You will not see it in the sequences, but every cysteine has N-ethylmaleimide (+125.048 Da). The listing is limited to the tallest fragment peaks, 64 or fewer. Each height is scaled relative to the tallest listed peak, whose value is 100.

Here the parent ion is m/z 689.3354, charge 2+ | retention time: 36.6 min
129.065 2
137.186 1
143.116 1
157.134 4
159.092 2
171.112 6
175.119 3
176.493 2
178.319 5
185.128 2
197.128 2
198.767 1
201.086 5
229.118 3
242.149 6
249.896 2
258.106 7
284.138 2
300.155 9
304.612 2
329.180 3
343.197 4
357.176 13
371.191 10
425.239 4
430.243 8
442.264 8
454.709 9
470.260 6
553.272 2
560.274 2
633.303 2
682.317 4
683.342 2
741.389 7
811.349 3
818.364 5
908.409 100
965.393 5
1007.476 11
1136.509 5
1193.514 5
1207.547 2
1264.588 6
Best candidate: IGAEVPQ(+0.98)EQYSR
Estimated probability: 99%
Theoretical neutral mass: 1376.6572 Da
Error: -0.7 ppm
Intensity explained: 77%
Order not shown by the fragments: Q9-S11
Labelled peaks: 129.065 = internal-GA; 143.116 = a2; 171.112 = b2; 175.119 = y1; 197.128 = internal-VP; 201.086 = internal-AE; 229.118 = internal-EV; 242.149 = b3; 258.106 = internal-EQ; 300.155 = internal-AEV; 343.197 = a4; 357.176 = internal-GAEV; 371.191 = b4; 442.264 = a5; 454.709 = y7++; 470.260 = b5; 553.272 = y4; 682.317 = y5; 811.349 = y6; 908.409 = y7; 1007.476 = y8; 1136.509 = y9; 1207.547 = y10; 1264.588 = y11

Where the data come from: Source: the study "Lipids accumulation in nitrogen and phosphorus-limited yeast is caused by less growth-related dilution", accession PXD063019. Species listed for the study: Yarrowia lipolytica and Rhodotorula toruloides. Sample details: strain: IFO0880; material: cells; method: label-free data-dependent acquisition, Orbitrap Fusion Lumos. Digestion protease: trypsin. Note that fragmentation was by HCD.